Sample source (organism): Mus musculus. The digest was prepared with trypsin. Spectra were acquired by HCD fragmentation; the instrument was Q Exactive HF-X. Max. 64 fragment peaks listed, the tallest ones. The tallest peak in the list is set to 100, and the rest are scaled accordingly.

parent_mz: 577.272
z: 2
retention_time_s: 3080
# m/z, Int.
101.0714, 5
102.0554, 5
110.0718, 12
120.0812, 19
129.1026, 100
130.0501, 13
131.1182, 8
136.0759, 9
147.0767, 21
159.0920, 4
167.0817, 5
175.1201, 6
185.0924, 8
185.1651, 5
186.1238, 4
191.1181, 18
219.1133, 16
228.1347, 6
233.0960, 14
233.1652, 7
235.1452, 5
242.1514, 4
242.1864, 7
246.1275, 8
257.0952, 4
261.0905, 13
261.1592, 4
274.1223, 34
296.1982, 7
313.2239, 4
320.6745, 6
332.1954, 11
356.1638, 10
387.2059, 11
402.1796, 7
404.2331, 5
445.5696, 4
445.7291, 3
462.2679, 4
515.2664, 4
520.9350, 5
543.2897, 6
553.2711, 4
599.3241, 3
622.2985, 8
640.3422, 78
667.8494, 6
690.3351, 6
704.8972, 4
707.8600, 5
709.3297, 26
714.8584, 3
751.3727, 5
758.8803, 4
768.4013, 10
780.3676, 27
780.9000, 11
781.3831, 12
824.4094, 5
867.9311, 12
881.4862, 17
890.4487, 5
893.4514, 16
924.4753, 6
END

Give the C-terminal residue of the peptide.
Arginine, i.e. R.

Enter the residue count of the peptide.
Its length is 10 residues.

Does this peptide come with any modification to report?
Yes. Modification list: carbamidomethylation on C6.

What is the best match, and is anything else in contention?
EMLASC[+57.0215]SSLR
Match confidence: near certain

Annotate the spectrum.
a1 102.06; y1 175.12; a2 233.10; b2 261.09; b3-H2O 356.16; y4 462.27; y5 622.30; y6 709.33; y7 780.37; y8 893.45

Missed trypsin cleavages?
No site was missed.